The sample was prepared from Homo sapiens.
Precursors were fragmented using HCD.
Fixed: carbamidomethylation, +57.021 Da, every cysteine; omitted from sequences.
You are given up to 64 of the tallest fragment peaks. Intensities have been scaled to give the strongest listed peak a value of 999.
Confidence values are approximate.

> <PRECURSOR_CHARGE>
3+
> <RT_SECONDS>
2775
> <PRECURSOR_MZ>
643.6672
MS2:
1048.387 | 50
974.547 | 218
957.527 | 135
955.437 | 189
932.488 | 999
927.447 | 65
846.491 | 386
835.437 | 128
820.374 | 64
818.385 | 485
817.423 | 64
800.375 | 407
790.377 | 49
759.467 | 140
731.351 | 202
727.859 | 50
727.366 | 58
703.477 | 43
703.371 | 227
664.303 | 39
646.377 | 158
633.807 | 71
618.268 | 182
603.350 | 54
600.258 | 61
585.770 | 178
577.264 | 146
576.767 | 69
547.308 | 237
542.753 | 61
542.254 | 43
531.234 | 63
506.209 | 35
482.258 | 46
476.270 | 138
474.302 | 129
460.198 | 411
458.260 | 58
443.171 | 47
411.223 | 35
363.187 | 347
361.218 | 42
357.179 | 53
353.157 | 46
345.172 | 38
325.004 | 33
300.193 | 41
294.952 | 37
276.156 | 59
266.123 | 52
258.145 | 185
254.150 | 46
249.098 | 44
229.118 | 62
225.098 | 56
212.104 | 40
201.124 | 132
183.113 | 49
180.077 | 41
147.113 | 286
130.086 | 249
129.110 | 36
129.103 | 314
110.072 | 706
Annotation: 110.072 = Imm-H; 129.103 = y_1-H2O; 130.086 = y_1-NH3; 147.113 = y_1; 183.113 = int(SL-H2O); 201.124 = int(SL); 225.098 = int(SH); 258.145 = y_2-H2O; 266.123 = b_5²⁺; 276.156 = y_2; 300.193 = int(SLV); 345.172 = b_3; 353.157 = int(SHQ); 357.179 = b_7-H2O²⁺; 363.187 = y_3; 443.171 = b_4-NH3; 458.260 = y_4-H2O; 460.198 = b_4; 476.270 = y_4; 531.234 = b_5; 542.254 = b_10²⁺; 547.308 = y_5; 576.767 = b_11-H2O²⁺; 577.264 = b_11-NH3²⁺; 585.770 = b_11²⁺; 600.258 = b_6-H2O; 618.268 = b_6; 633.807 = b_12-NH3²⁺; 646.377 = y_6; 727.366 = b_14²⁺; 731.351 = b_7; 759.467 = y_7; 800.375 = b_8-H2O; 818.385 = b_8; 846.491 = y_8; 927.447 = a_9; 955.437 = b_9; 957.527 = y_9-NH3; 974.547 = y_9
Rank 1: RGMDASLSHQSLVALSEK
Estimated confidence: 0.99
Lower-ranked matches: none
Mods: none; Chemical formula: C80H137N25O28S; Intensity explained: 73%; From protein: HAUS augmin-like complex subunit 1 (HAUS1, Q96CS2); Residues: 206-223; Residues the ladder does not order: R1-M3